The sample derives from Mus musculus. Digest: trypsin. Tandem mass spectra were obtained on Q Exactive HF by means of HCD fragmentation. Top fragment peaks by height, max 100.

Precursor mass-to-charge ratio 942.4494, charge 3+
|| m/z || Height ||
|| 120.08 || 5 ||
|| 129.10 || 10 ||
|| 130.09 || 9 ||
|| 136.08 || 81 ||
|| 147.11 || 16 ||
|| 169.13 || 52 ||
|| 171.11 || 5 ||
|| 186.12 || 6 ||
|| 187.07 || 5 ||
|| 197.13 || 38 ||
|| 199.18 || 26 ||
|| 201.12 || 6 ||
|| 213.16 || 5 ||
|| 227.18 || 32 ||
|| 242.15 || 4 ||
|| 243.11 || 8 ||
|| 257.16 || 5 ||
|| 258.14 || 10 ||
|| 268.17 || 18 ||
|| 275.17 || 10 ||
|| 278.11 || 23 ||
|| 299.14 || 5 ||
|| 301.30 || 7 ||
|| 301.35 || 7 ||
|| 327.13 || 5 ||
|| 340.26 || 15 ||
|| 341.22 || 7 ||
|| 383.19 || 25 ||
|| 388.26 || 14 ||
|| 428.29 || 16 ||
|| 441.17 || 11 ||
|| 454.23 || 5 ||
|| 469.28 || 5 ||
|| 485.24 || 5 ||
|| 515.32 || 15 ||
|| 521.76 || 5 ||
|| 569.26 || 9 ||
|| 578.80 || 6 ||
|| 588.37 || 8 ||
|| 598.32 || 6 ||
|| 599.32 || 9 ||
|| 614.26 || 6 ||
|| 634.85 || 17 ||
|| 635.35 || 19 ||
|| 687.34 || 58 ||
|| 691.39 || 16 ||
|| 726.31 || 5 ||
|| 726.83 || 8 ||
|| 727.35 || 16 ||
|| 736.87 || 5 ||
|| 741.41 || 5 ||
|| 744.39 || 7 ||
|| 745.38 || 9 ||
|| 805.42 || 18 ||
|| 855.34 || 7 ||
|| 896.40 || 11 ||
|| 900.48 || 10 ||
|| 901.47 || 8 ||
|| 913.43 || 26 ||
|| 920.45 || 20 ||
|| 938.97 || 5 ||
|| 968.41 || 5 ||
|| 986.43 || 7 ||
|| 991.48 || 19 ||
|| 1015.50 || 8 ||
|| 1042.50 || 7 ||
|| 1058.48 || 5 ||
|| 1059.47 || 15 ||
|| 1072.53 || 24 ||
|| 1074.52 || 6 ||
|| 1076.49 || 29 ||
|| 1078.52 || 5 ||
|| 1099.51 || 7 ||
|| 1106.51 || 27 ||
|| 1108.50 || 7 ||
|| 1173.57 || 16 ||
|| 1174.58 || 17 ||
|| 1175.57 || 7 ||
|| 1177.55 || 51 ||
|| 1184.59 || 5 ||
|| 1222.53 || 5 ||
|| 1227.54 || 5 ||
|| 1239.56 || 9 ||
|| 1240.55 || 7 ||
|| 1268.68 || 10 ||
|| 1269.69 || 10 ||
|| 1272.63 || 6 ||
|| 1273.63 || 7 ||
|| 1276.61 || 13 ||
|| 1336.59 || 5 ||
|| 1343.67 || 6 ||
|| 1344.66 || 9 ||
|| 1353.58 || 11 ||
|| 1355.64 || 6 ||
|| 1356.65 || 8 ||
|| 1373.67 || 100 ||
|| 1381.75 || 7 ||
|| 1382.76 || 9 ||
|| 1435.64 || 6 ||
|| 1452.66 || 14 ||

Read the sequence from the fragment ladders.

The neutral mass calculated from the precursor m/z 942.4494 and charge 3+ is 2824.326 Da.

The y series is read from the C-terminus and starts from water plus a proton (19.018):
y1 147.11: +128.09 = K
y2 275.17: +128.06 = Q
y3 388.26: +113.09 = L/I
y5 588.37: +200.11 = a gap that fits L/I + S, or T + V (order open)
y6 691.39: +103.02 = C
y7 805.42: +114.03 = N
y8 920.45: +115.03 = D
y9 991.48: +71.03 = A
y10 1106.51: +115.03 = D
y11 1177.55: +71.04 = A
y12 1276.61: +99.06 = V
y13 1373.67: +97.06 = P
From the final y ion to the full peptide (MH+): 1451.66 = a gap, left open

b ladder as read from the N-terminus, with a proton (1.007) as the base:
b2 227.18: +226.17 = maybe L/I + L/I
b3 341.22: +114.04 = N
b4 469.28: +128.06 = Q
b5 598.32: +129.04 = E
b6 727.35: +129.03 = E
b? 913.43: +186.08 = a gap that fits W, or A + D, or E + G (order open)
b? 1076.49: +163.06 = Y
b? 1239.56: +163.07 = Y
b? 1452.66: +213.10 = a gap that fits N + V (order open)

Reading, N- to C-terminus: (226.17 Da)NQEE(186.08 Da)YY(213.10 Da)PVADADNC(200.11 Da)LQK (unresolved stretches are given as masses). Each L may be isoleucine.

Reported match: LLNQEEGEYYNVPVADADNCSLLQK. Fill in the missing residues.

226.17 Da is LL, whose residues add up to 226.168.
186.08 Da is GE, whose residues add up to 186.064.
213.10 Da is NV, whose residues add up to 213.111.
200.11 Da is SL, whose residues add up to 200.116.
The peptide's calculated mass is 2824.323 Da.

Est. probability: 0.99
Fragment assignments: [(129.10, "y1-H2O"), (130.09, "y1-NH3"), (136.08, "imm(Y)"), (147.11, "y1"), (169.13, "int. VP-CO"), (171.11, "int. VA"), (187.07, "int. EG"), (197.13, "int. VP"), (199.18, "a2"), (201.12, "int. SL"), (227.18, "b2"), (242.15, "int. LQ"), (243.11, "int. NQ"), (257.16, "y2-H2O"), (258.14, "y2-NH3"), (268.17, "int. PVA"), (275.17, "y2"), (278.11, "int. YN"), (299.14, "int. YY-CO"), (327.13, "int. YY"), (341.22, "b3"), (383.19, "int. PVAD"), (388.26, "y3"), (454.23, "int. PVADA"), (469.28, "b4"), (485.24, "int. LNQE"), (588.37, "y5"), (598.32, "b5"), (687.34, "y13²⁺"), (691.39, "y6"), (727.35, "b6"), (736.87, "y14²⁺"), (805.42, "y7"), (896.40, "b8-NH3"), (913.43, "b8"), (920.45, "y8"), (991.48, "y9"), (1058.48, "b9-H2O"), (1059.47, "b9-NH3"), (1076.49, "b9"), (1106.51, "y10"), (1177.55, "y11"), (1222.53, "b10-NH3"), (1239.56, "b10"), (1276.61, "y12"), (1336.59, "b11-NH3"), (1353.58, "b11"), (1373.67, "y13"), (1435.64, "b12-NH3"), (1452.66, "b12")]
Apparently also in the isolation window: LIIVEGCQRQGAIVAVTGDGVNDSPALK (3+), giving b3 340.26, y4 428.29, y5 515.32, y7 744.39, y9 900.48, y10 1015.50, y11 1072.53, y12 1173.57, b12 1268.68